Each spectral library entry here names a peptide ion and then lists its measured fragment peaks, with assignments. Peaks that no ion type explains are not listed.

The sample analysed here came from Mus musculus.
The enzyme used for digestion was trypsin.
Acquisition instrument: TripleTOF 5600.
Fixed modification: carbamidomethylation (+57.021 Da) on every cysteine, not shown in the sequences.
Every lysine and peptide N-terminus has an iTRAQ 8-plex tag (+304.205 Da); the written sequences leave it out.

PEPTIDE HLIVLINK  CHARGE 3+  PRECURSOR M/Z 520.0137
110.072 28% immonium H
185.163 4% int. IV-CO
199.180 9% int. LI-CO
213.161 5% int. IV
227.176 4% int. LI
305.211 9% cleaved tag
414.276 21% a1
442.272 100% b1
451.317 24% y1
527.360 13% a2
548.329 4% y2-NH3
555.353 67% b2
565.362 27% y2
640.444 15% a3
668.441 32% b3
678.439 13% y3
767.508 22% b4
791.524 8% y4
880.580 3% b5
890.591 5% y5
Reliability: high, 99%

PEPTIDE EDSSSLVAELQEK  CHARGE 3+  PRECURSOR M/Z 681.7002
305.211 23% cleaved tag
434.257 28% b1
451.316 30% y1
549.290 26% b2
562.348 16% y2-H2O
580.352 46% y2
636.321 29% b3
691.391 24% y3-NH3
705.331 14% b4-H2O
723.347 20% b4
792.360 100% b5-H2O
810.375 85% b5
821.493 17% y4
905.448 19% b6-H2O
923.475 42% b6
950.533 14% y5
1021.602 10% y6
1022.521 26% b7
1093.576 17% b8
Reliability: high, 99%

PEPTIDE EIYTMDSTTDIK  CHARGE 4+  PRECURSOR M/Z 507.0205
136.076 47% immonium Y
233.093 4% int. TM
331.202 4% y3-H2O^2
406.256 10% a1
434.247 100% b1
451.310 72% y1
519.342 9% a2
547.331 57% b2
564.394 11% y2
679.418 7% y3
682.409 4% a3
710.394 20% b3
Reliability: high, 99%

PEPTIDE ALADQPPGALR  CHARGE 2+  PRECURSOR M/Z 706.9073
175.117 6% y1
305.210 6% cleaved tag
376.247 35% b1
461.336 4% a2
489.331 5% b2
513.301 7% y5
593.324 10% y6-NH3
610.353 14% y6
675.386 12% b4
738.411 29% y7
803.443 7% b5
853.442 7% y8
924.501 11% y9
1037.559 8% b8-NH3
1037.587 13% y10
1108.595 29% b9-NH3
1125.609 4% b9
1412.804 100% p
Reliability: high, 99%